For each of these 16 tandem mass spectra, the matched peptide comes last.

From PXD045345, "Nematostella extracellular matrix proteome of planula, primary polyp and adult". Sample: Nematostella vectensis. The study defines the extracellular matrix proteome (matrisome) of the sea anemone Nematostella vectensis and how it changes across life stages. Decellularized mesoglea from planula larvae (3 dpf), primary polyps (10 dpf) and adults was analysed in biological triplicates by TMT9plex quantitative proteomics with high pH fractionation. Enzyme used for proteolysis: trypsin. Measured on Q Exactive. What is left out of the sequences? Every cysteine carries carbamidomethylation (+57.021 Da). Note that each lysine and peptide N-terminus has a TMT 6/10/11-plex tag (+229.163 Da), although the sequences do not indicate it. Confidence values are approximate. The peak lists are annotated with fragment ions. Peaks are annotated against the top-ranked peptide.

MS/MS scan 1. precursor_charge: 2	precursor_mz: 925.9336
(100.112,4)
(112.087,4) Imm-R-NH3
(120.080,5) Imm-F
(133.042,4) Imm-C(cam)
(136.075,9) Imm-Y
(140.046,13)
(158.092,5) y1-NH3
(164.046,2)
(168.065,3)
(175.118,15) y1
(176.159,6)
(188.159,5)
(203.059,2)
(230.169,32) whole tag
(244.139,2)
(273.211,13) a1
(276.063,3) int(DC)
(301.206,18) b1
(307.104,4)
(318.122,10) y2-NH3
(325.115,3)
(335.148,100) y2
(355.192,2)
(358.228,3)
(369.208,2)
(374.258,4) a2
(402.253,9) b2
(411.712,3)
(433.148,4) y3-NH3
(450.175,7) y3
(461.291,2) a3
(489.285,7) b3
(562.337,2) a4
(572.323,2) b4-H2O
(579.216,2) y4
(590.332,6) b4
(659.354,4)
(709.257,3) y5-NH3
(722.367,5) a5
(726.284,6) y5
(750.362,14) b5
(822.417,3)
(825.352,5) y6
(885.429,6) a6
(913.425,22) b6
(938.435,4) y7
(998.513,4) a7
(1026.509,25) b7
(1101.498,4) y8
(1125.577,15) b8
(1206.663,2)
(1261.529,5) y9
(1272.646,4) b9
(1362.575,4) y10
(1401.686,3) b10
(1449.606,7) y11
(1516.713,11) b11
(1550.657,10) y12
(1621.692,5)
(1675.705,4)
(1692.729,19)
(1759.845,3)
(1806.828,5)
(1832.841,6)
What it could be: {"ATSTCYLVFEDCR": "99%"}

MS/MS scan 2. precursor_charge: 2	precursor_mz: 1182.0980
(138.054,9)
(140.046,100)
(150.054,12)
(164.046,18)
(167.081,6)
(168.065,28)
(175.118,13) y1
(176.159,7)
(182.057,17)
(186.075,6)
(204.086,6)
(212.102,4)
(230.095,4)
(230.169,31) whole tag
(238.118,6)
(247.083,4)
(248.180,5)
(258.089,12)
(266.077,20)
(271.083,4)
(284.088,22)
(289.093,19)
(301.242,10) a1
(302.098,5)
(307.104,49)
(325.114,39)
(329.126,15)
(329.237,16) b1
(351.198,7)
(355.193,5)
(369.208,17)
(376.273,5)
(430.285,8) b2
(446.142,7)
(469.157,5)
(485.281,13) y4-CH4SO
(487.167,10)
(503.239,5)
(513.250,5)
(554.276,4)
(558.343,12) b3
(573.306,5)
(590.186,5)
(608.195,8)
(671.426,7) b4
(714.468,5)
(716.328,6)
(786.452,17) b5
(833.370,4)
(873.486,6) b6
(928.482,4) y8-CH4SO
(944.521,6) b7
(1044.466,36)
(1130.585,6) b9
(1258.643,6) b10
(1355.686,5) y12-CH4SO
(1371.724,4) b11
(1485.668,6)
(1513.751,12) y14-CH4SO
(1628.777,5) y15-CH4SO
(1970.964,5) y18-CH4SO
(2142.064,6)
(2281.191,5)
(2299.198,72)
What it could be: {"VTQLDSAGEQISLQDINM(ox)R": "90%"}

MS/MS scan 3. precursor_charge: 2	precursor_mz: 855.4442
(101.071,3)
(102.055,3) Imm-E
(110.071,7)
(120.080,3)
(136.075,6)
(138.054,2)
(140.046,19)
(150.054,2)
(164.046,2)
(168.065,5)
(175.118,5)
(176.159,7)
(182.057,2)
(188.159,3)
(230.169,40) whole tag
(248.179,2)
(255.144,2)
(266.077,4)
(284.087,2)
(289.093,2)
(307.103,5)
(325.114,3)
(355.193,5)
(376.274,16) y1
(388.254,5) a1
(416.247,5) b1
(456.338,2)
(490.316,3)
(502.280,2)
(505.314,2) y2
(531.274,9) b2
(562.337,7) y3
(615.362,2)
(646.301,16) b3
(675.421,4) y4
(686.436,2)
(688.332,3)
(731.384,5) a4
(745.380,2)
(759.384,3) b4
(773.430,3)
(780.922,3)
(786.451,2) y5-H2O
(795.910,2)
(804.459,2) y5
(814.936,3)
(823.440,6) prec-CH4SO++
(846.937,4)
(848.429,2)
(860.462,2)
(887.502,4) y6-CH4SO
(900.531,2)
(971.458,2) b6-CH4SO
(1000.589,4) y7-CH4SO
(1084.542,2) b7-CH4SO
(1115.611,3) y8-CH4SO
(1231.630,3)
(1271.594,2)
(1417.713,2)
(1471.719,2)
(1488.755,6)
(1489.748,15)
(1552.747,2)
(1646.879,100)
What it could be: {"WDDIM(ox)ELGEK": "99%"}

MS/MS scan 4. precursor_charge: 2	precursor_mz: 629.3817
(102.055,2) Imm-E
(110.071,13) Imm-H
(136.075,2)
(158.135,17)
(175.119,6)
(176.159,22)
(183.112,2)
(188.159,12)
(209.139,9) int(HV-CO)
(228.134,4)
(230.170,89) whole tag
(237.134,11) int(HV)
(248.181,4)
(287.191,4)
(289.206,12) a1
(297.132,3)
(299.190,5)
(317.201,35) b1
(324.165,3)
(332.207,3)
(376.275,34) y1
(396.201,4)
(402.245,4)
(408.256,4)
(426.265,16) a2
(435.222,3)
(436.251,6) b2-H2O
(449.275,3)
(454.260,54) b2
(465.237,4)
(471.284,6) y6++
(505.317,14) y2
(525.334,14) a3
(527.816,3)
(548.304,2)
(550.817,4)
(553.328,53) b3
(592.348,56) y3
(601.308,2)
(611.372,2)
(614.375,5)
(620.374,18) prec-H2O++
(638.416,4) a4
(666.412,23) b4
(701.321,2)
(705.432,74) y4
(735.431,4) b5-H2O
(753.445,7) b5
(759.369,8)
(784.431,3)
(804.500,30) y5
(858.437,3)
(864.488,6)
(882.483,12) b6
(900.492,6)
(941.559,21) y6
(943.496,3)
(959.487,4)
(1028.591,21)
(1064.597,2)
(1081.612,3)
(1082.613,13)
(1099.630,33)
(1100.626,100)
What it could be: {"SHVISEK": "99%"}

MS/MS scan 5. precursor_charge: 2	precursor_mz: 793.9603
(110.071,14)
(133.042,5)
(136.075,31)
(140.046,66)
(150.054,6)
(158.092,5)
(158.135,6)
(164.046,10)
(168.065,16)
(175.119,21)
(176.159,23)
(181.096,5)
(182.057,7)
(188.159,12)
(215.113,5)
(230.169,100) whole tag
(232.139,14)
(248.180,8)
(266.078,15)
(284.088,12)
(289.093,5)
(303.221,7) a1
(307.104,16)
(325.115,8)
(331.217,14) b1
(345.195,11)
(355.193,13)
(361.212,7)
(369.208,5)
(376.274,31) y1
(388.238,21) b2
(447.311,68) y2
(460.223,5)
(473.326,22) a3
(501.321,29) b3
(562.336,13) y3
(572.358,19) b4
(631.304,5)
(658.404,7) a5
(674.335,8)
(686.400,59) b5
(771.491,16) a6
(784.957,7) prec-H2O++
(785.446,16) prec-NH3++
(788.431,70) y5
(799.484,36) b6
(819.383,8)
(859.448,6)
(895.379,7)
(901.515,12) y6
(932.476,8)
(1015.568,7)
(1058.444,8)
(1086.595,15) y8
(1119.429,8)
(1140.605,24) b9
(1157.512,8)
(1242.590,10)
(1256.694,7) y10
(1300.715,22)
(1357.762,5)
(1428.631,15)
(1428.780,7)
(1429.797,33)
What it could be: {"TGIANLPEDAK": "99%"}

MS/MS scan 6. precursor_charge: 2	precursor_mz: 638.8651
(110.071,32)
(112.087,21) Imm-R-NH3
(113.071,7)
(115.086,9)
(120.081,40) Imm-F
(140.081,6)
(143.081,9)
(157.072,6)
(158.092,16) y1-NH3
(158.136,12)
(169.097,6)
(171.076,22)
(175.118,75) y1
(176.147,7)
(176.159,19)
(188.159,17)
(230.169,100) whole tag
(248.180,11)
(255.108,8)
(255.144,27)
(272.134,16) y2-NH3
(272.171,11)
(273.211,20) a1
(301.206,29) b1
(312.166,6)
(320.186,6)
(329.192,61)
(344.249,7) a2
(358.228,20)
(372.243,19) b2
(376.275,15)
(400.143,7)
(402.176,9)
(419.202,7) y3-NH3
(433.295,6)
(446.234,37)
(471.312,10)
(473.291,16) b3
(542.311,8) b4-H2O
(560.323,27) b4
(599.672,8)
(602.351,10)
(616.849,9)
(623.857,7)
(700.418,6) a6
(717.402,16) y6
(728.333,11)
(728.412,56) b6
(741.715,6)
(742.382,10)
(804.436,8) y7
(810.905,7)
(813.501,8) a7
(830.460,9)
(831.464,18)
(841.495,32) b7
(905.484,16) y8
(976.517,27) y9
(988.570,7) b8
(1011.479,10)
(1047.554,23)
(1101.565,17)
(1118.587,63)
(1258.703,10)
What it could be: {"AATSPALFNR": "99%"}

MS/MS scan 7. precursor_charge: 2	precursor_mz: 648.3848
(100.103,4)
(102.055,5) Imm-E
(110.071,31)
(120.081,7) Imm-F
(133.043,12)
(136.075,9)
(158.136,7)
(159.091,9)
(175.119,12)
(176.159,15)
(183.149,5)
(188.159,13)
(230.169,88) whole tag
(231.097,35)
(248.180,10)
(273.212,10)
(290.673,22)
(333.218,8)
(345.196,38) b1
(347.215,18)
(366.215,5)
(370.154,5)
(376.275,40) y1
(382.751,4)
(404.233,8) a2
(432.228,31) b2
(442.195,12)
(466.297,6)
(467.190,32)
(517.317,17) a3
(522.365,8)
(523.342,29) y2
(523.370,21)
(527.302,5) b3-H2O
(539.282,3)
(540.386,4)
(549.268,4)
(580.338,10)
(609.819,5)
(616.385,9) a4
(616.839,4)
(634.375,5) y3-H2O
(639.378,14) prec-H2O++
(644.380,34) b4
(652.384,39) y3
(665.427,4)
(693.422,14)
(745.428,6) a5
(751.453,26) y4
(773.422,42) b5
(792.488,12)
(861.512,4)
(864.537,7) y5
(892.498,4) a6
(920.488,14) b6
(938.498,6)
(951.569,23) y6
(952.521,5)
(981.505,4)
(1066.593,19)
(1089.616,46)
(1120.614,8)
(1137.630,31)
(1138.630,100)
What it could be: {"DSLVEFK": "99%"}

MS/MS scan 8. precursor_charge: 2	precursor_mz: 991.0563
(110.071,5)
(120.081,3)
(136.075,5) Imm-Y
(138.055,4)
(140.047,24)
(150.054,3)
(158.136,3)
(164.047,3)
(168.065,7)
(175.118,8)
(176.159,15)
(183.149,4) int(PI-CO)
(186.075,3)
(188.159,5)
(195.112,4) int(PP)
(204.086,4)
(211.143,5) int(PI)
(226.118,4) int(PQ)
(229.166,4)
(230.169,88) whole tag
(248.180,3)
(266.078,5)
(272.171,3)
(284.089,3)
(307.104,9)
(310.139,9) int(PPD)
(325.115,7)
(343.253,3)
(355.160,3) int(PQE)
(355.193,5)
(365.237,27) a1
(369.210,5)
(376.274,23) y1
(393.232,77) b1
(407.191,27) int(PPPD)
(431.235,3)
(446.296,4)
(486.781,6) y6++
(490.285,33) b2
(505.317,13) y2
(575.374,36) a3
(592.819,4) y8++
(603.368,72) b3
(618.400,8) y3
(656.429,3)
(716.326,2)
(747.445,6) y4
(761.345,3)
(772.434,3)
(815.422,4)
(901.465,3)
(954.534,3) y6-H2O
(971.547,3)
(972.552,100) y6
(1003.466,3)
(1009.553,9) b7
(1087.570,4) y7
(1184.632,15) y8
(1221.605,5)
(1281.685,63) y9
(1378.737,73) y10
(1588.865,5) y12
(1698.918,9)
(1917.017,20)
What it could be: {"YPIPPPDPQEIEK": "99%"}

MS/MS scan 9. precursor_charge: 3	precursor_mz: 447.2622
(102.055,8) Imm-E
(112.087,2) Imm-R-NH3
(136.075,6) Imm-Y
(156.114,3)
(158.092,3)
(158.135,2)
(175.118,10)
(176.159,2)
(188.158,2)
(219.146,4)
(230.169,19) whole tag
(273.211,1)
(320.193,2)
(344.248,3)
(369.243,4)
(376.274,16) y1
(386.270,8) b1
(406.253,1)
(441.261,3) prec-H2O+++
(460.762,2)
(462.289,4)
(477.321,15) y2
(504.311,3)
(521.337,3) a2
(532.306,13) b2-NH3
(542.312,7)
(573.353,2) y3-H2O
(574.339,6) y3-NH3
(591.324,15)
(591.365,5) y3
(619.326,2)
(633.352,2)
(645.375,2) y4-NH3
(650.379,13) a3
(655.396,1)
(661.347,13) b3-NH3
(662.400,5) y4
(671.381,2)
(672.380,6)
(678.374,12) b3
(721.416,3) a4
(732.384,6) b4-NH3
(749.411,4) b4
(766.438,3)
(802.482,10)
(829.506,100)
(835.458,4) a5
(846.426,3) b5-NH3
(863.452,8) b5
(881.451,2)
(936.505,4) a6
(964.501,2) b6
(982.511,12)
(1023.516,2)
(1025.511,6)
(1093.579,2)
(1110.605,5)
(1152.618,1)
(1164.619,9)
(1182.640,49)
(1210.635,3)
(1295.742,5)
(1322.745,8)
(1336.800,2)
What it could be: {"RYEANTK": "99%"}

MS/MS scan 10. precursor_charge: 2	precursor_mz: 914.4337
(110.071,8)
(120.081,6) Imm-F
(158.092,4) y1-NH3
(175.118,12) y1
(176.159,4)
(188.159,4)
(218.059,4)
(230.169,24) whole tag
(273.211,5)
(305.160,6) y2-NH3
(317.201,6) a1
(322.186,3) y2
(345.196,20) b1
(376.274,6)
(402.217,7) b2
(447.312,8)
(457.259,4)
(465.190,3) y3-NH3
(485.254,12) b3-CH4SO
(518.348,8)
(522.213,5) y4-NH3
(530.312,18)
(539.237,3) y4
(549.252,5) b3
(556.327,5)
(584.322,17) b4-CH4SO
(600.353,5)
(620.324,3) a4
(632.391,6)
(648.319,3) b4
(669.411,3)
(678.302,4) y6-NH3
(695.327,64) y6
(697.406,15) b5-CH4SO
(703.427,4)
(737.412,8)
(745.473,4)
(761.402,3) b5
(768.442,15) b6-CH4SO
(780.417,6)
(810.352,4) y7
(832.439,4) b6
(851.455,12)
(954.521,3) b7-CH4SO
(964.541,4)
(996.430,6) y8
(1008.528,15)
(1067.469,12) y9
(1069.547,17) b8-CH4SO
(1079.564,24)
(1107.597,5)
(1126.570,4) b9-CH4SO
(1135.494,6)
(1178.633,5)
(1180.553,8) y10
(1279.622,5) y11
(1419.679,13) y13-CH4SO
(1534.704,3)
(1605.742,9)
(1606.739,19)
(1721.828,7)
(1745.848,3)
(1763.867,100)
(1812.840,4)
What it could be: {"DGM(ox)VIAWDGVGCFR": "90%"}

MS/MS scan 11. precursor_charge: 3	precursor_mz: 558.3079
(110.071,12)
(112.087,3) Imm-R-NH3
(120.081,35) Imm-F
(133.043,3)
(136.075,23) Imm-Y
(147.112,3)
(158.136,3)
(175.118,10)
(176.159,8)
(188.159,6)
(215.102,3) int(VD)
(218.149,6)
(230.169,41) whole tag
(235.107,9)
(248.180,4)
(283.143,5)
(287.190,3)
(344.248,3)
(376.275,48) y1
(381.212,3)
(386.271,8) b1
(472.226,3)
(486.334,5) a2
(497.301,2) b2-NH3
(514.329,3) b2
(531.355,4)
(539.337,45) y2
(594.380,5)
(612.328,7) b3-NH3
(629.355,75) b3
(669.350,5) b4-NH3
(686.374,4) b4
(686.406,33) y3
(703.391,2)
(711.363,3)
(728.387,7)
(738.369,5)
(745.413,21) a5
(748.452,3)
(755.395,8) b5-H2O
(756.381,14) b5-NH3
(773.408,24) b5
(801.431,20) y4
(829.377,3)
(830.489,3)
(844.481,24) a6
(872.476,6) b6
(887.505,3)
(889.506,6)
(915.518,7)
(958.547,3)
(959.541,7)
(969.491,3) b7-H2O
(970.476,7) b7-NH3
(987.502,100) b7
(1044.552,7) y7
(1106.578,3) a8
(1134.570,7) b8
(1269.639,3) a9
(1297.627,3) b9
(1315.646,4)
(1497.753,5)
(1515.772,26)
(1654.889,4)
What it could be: {"RQDGSVDFYK": "99%"}

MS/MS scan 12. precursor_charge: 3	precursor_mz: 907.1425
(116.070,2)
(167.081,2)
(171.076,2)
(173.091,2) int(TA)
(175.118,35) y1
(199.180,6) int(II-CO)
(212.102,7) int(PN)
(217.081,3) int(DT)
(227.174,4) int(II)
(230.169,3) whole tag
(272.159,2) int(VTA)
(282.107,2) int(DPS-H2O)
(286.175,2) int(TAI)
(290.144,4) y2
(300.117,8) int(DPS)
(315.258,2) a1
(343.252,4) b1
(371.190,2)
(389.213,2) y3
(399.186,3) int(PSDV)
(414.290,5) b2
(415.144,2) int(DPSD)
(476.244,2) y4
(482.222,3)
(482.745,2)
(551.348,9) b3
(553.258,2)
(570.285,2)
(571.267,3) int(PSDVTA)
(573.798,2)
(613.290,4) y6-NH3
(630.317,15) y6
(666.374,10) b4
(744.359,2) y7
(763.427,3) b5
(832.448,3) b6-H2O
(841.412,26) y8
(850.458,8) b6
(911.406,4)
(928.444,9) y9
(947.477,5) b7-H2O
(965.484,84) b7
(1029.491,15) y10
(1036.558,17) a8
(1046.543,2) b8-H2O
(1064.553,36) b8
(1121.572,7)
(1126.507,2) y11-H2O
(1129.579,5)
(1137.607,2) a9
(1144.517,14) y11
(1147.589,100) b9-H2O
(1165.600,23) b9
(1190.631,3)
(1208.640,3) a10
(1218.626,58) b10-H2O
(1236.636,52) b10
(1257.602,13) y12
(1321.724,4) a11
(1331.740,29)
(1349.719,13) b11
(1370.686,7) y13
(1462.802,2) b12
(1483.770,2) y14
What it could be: {"IAHDPSDVTAIILDTSPNPGSVDR": "99%"}

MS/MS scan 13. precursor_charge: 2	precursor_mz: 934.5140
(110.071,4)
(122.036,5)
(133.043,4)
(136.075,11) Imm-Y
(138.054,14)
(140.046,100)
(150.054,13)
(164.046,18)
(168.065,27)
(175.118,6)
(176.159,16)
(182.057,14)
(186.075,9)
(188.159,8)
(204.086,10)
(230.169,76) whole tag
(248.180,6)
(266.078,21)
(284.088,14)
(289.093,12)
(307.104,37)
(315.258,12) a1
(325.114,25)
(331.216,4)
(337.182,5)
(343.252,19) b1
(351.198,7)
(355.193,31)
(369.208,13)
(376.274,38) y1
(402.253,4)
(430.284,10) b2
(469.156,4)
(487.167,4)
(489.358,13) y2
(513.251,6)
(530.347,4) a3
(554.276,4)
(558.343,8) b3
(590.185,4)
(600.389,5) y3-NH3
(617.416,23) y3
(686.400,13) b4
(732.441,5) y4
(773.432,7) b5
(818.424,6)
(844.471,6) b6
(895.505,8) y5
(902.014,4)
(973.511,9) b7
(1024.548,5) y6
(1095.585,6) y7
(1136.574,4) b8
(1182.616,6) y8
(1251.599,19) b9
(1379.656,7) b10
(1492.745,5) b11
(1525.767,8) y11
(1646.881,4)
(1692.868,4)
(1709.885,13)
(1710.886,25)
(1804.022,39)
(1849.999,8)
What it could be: {"LSQQSAEYDQLK": "99%"}

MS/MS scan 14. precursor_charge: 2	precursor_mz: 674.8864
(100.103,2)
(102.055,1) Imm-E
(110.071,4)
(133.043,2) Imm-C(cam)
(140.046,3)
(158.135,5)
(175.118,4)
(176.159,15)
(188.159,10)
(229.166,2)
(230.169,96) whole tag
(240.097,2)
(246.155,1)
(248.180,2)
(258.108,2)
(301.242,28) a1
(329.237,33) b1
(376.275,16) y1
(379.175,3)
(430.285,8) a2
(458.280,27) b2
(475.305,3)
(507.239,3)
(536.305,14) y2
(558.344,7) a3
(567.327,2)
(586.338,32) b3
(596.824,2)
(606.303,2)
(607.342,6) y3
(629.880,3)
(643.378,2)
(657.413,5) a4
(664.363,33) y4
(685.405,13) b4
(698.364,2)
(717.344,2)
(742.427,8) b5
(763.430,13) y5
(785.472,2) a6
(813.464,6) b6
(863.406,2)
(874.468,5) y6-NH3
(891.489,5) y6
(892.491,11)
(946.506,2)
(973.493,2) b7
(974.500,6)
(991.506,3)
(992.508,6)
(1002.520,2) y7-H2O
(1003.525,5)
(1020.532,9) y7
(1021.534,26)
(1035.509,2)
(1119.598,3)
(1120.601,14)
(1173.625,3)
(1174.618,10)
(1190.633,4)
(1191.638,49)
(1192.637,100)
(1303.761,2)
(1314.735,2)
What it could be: {"VEQVGACK": "99%"}

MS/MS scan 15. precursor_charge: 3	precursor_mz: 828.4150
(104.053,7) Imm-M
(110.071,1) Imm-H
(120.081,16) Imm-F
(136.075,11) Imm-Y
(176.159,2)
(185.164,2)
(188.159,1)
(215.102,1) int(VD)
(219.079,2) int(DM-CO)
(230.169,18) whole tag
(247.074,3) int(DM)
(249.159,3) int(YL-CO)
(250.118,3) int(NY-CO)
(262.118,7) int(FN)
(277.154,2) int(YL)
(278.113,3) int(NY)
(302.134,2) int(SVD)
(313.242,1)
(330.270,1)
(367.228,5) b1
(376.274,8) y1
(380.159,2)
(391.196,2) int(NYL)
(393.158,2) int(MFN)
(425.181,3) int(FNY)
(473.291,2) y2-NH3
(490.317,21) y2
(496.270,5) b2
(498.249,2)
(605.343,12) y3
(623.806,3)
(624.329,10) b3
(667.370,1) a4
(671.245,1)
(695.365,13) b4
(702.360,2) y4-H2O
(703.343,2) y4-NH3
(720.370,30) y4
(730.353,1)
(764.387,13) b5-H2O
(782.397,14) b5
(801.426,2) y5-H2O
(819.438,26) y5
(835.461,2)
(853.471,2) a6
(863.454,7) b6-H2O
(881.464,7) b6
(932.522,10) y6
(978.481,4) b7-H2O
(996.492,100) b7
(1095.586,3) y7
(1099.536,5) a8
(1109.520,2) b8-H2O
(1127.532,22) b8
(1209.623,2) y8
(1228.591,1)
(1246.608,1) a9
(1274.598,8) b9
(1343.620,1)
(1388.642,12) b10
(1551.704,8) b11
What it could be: {"HEQASVDMFNYLVDDNK": "99%"}

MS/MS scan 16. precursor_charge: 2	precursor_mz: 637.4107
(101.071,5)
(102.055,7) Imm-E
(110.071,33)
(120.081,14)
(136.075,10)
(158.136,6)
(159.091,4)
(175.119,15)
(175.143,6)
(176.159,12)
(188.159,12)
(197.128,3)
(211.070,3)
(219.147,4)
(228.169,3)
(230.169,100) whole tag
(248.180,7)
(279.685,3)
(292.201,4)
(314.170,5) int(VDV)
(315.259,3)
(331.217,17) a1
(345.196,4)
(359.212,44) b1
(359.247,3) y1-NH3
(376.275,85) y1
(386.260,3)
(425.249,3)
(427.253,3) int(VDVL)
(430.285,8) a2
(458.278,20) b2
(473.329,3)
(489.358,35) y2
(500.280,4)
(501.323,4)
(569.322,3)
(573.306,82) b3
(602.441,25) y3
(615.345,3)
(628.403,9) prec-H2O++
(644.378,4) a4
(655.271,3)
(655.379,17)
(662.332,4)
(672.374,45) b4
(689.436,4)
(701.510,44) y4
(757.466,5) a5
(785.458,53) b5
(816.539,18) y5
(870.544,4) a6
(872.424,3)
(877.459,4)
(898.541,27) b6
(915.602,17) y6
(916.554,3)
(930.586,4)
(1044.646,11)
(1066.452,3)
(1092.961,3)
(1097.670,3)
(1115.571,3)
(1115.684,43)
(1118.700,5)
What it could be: {"EVDVLIK": "99%"}